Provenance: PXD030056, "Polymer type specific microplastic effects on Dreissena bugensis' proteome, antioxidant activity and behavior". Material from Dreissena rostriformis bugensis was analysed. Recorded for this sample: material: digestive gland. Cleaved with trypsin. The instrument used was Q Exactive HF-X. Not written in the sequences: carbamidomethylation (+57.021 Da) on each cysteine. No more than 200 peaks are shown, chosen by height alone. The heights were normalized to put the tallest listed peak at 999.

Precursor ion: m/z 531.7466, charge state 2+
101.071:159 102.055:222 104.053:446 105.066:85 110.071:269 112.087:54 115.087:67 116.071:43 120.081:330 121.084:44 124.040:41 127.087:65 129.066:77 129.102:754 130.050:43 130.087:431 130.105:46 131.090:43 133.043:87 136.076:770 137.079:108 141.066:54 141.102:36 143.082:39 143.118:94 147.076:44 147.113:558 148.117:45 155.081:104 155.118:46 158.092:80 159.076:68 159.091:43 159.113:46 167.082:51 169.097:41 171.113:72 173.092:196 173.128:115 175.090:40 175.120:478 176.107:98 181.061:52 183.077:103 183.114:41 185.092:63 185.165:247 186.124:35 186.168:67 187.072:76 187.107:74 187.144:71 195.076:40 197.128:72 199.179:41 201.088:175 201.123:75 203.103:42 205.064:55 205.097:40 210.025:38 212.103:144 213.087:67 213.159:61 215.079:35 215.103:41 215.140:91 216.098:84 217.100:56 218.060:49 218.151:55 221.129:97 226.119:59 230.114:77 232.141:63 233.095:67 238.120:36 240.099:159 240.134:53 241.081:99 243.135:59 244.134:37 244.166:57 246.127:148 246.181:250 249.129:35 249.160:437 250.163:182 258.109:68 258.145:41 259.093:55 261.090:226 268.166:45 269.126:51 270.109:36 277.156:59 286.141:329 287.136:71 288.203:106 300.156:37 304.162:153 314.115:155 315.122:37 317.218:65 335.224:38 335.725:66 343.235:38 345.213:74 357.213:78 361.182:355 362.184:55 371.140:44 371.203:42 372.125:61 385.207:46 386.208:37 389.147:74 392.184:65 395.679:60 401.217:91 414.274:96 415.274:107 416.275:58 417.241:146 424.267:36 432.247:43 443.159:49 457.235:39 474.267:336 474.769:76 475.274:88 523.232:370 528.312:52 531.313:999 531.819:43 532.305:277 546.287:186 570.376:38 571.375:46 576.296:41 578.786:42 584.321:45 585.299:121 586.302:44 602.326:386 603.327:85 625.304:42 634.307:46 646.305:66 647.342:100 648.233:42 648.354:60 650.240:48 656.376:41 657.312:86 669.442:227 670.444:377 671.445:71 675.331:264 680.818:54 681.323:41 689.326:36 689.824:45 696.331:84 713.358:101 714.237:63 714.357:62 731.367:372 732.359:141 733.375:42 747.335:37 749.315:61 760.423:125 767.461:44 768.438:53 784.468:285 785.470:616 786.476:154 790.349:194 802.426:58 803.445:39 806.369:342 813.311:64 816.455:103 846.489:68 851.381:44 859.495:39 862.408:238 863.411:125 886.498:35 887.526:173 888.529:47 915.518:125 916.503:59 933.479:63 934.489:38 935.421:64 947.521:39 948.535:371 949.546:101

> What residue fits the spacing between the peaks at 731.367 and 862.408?
Taking the difference yields 131.041, in agreement with methionine (M), residue mass 131.040.

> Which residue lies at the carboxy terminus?
Arginine, written R.

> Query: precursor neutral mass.
The expression (m/z − 1.00728) × 2 evaluates to 1061.479 Da.

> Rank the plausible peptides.
EAMEQLGER (0.99)

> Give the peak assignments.
y1 = 175.12, imm M = 104.05, y5 = 602.33, y6 = 731.37, p-17^2 = 523.23, y3 = 361.18, y4 = 474.27, y7 = 862.41, a1 = 102.06, a2 = 173.09, b2 = 201.09, imm Q = 101.07, b3-18 = 314.12, y2 = 304.16, y7 M+1 = 863.41, y5-17 = 585.30, b2-18 = 183.08, y6-18 = 713.36, y4 M+1 = 475.27, y5 M+1 = 603.33, y1-17 = 158.09, internal MEQ = 389.15, y2-17 = 287.14, y6-18 M+1 = 714.36, y3 M+1 = 362.18, imm R-17 = 112.09, b4-18 = 443.16, y5-18 = 584.32, internal MEQ-18 = 371.14, y5-17 M+1 = 586.30, y4-17 = 457.24, internal LGE = 300.16

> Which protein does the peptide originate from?
EF-hand domain-containing protein (DPMN_183292, A0A9D4DGW7, Dreissena polymorpha), residues 104 to 112; the same sequence is also encoded elsewhere (other genes: 2).